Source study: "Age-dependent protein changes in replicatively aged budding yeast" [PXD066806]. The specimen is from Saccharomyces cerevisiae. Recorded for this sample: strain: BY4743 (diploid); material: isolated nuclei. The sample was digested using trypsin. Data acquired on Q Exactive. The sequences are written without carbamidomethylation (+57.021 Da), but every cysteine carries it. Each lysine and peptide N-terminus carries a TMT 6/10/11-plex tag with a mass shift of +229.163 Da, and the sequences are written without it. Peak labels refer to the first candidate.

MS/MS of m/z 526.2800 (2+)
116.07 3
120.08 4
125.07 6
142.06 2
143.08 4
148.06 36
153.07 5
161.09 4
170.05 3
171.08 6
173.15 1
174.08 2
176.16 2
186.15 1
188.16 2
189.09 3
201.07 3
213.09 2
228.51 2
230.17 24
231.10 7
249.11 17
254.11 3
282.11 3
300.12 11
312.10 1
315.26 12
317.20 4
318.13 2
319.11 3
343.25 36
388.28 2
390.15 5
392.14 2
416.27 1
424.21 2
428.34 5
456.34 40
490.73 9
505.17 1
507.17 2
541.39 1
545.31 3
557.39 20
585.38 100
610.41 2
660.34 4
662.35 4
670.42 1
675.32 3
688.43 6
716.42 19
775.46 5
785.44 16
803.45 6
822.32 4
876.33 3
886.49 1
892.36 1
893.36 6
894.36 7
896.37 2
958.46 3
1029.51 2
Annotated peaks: 148.06: y(1) | 249.11: y(2) | 343.25: b(1) | 456.34: b(2) | 585.38: b(3) | 716.42: b(4) | 803.45: b(5) | 231.10: y(2)-18 | 318.13: y(3)-18 | 785.44: b(5)-18 | 886.49: b(6)-18 | 315.26: a(1) | 428.34: a(2) | 557.39: a(3) | 688.43: a(4) | 775.46: a(5) | 161.09: internal ST-28 | 171.08: internal ST-18 | 189.09: internal ST | 230.17: whole tag
Proposed sequence: LLEMSTE
Chance of being right: 0.99
Also possible: nothing close
Mods: only the fixed ones; Chemical formula: C42[13C]4H79N8[15N]O16S; Calculated mass: 1050.5470 Da; Mass error: -1.5 ppm; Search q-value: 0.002; Source protein: Small ribosomal subunit protein uS19 (RPS15, Q01855)